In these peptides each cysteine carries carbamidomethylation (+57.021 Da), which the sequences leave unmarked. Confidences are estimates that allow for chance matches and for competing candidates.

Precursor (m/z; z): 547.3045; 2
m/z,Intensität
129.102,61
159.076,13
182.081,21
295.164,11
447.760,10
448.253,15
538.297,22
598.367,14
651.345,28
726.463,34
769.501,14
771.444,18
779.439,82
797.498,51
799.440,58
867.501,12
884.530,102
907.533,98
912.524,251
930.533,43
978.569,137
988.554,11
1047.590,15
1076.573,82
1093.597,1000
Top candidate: DAKKREALY
Probability correct: 99%
Alternatives: none found
Mods: none | Chemical formula: C48H80N14O15 | Order taken from the database: R5-A7
Annotation: {"182.081": "y1", "295.164": "y2", "651.345": "y5", "779.439": "y6", "907.533": "y7", "978.569": "y8", "799.440": "b7", "912.524": "b8", "447.760": "b8-H2O²⁺", "448.253": "b8-NH3²⁺", "159.076": "a2", "771.444": "a7", "884.530": "a8", "538.297": "prec-H2O²⁺", "1093.597": "prec"}

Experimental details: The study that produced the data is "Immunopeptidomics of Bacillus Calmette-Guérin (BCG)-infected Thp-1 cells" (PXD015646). Conditions of this sample: organism: Homo sapiens infected with Mycobacterium bovis BCG; strain: THP-1; material: macrophage-like cells (PMA-differentiated); treatment: infection with BCG-GFP; extract: HLA class I-bound peptides (W6/32 immunoprecipitation); fraction: pooled odd HPLC fractions. Measurement was carried out with no protease digestion. Instrument of acquisition: Orbitrap Fusion Lumos.